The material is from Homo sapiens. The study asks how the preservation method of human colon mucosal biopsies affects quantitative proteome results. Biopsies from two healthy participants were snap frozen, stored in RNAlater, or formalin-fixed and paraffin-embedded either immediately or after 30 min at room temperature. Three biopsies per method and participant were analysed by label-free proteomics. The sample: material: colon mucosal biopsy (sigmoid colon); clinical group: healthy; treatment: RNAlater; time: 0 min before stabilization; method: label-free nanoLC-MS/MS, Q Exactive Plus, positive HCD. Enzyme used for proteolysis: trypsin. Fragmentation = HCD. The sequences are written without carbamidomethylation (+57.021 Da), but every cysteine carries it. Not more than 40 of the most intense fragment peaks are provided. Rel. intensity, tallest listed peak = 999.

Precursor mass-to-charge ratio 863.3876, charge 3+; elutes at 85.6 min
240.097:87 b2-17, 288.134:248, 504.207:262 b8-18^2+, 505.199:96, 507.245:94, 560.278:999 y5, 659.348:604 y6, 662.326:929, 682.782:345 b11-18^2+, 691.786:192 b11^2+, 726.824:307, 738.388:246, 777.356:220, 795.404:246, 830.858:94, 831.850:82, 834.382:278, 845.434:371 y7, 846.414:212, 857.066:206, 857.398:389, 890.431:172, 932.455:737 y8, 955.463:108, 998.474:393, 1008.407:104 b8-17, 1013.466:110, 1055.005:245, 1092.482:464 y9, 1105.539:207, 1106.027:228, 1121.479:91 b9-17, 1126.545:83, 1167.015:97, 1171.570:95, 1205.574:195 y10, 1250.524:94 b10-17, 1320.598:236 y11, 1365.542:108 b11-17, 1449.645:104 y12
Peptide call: QQNTCHQQLEDLCSWVGQAER picked at isotope +1
Confidence in the match: probable
Alternative assignments: none
Modifications: only the fixed ones
Elemental formula: C105H163N35O38S2
Calculated mass: 2586.1340 Da
Intensity explained: 48%
Backbone bonds with an ion: 8 of 20
Organism: Homo sapiens
Measured neutral mass: 2587.141 Da (M+1 peak)
Order not fixed by the main ion series: Q1-L9, G17-R21